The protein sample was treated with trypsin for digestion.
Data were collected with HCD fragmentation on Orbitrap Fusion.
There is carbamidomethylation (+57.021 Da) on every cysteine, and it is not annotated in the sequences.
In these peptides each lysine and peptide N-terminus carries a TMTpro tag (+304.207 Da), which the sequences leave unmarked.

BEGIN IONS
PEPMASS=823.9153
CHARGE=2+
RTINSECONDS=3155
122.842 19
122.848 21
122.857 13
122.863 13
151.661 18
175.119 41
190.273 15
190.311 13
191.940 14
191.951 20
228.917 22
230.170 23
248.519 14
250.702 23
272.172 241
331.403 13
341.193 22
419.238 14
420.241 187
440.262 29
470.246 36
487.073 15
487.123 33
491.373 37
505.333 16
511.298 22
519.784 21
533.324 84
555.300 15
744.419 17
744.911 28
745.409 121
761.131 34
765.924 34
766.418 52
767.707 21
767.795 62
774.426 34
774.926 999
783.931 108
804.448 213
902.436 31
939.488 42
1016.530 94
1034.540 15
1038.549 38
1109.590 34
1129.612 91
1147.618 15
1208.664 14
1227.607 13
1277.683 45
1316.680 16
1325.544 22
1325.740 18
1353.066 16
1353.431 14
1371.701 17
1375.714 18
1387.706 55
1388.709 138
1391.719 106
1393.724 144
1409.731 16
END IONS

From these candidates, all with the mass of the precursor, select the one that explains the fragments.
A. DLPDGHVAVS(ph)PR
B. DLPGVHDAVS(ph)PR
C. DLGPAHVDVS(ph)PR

It is A, DLPDGHVAVS(ph)PR. The b and y ion matches total 14 for A, 10 for B and 8 for C.

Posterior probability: 99%
Identified fragments:
* 175.119 = y1 +R
* 272.172 = y2 +P
* 902.436 = y8
* 1227.607 = y11 +LPD
* 420.241 = b1 +D
* 533.324 = b2 +L
* 745.409 = b4 +PD
* 939.488 = b6 +GH
* 470.246 = b6(2+)
* 1038.549 = b7 +V
* 519.784 = b7(2+)
* 1109.590 = b8 +A
* 555.300 = b8(2+)
* 1208.664 = b9 +V
* 341.193 = y3-H3PO4
* 440.262 = y4-H3PO4
* 511.298 = y5-H3PO4
* 804.448 = y8-H3PO4
* 1016.530 = y10-H3PO4
* 1129.612 = y11-H3PO4
* 1277.683 = b10-H3PO4
* 505.333 = a2
* 774.926 = p-H3PO4(2+)